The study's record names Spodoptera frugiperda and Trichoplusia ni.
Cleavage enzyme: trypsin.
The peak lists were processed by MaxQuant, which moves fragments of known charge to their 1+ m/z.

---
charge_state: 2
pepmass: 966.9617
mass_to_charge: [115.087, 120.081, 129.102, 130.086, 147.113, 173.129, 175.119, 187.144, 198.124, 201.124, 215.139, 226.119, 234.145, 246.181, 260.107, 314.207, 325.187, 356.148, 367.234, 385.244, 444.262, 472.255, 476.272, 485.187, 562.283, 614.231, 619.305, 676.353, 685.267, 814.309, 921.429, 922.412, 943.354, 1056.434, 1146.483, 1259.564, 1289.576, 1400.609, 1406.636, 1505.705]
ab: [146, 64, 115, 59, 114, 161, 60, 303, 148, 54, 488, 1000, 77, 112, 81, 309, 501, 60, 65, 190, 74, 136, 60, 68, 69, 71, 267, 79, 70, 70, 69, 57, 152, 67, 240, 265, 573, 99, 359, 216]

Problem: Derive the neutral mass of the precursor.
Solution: 1931.909 Da, where the mass equals 2 times (m/z − 1.00728).

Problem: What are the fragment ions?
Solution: 147.113: y1 | 234.145: y2 | 476.272: y4 | 676.353: y6 | 1289.576: y11 | 215.139: b2 | 314.207: b3 | 385.244: b4 | 129.102: y1-H2O | 130.086: y1-NH3 | 1400.609: y12-NH3 | 367.234: b4-H2O | 187.144: a2 | 356.148: int. PEE | 485.187: int. PEEE | 614.231: int. PEEEE | 685.267: int. PEEEEA

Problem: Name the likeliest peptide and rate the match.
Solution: TLVAMQPEEEEAEEISK
Reliability: near certain, 99%
Other possibilities: nothing close

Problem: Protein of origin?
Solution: Splicing factor 45 (LOC118279090, A0A2H1VNE7, Spodoptera frugiperda), residues 148 to 164.

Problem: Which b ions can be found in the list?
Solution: b2, b3 and b4.

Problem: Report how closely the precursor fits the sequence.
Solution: Referenced to the computed m/z of 966.9590, the error is +2.8 ppm.

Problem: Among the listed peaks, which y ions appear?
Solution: y1, y2, y4, y6 and y11.